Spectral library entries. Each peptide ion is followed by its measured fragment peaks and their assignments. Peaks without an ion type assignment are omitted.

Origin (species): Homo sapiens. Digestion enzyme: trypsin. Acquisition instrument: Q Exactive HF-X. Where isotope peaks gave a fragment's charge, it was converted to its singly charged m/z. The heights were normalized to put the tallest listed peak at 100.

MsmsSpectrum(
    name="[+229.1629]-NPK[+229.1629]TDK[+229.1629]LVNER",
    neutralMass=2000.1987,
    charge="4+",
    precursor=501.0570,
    mz=[112.087, 158.092, 175.119, 230.170, 316.218, 344.213, 602.350, 987.615, 1014.599, 1102.644, 1371.857, 1456.947, 1484.941, 1556.014, 1584.011, 1658.001, 1698.052, 2001.206],
    RelativeIntensity=[1, 1, 11, 10, 2, 7, 1, 8, 8, 1, 5, 4, 7, 2, 4, 11, 6, 100],
    ann=["Imm-R-NH3", "y1-NH3", "y1", "intact tag", "a1", "b1", "y8 2+", "y6", "b5", "y7", "b6", "a7", "b7", "a8", "b8", "y10", "b9", "precursor"]
)
ID confidence: firm